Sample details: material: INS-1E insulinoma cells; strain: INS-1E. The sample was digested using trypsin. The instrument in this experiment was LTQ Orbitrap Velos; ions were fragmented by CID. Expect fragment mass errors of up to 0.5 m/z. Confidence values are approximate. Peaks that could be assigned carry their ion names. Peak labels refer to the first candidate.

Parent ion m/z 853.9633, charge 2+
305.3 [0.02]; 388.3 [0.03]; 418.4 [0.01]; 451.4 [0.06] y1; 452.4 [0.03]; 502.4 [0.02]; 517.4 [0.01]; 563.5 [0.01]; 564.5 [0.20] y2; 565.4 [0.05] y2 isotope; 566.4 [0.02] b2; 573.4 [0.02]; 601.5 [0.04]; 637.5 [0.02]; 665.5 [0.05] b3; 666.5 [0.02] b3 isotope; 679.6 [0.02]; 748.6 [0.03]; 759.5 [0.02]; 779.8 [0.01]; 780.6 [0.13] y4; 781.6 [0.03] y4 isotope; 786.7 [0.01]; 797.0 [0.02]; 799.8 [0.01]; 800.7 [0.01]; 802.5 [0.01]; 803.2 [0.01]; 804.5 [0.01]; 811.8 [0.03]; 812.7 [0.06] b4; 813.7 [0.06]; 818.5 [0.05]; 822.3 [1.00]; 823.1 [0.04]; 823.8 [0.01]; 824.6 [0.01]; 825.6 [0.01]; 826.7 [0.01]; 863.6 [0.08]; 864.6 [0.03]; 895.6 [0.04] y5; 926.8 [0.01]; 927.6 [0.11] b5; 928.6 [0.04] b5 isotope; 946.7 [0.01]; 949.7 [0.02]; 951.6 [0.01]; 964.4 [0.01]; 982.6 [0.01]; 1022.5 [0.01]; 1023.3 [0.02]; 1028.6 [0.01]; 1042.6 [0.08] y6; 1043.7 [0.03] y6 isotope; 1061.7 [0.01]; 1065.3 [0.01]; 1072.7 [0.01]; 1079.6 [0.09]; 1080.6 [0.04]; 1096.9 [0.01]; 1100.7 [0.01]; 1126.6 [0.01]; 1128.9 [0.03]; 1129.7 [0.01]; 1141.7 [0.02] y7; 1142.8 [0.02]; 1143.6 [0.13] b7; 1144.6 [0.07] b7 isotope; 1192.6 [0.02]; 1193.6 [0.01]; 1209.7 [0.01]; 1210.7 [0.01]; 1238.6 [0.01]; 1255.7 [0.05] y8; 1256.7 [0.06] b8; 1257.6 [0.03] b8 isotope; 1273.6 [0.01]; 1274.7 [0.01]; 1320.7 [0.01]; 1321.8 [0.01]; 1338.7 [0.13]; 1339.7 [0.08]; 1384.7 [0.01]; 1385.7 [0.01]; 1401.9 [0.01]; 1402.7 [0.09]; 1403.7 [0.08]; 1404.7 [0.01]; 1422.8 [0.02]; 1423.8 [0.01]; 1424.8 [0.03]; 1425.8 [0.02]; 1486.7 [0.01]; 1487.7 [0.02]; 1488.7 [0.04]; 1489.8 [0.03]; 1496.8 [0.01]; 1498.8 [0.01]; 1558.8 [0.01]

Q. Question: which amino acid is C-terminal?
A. Lysine, i.e. K.

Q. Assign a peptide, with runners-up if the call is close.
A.
#1 [+304.2054]-M[+15.9949]NVFDTDLK[+304.2054] [very strong]

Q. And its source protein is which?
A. Sarcoplasmic/endoplasmic reticulum calcium ATPase 3 (Atp2a3, P18596, Rattus norvegicus), residues 452 to 460.

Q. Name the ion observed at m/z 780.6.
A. Ion y4 is the peak at m/z 780.6: the last 4 residues (TDLK), charge 1+.

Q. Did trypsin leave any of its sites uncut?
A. The peptide contains none.

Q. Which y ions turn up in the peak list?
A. y1, y2, y4, y5, y6, y7 and y8.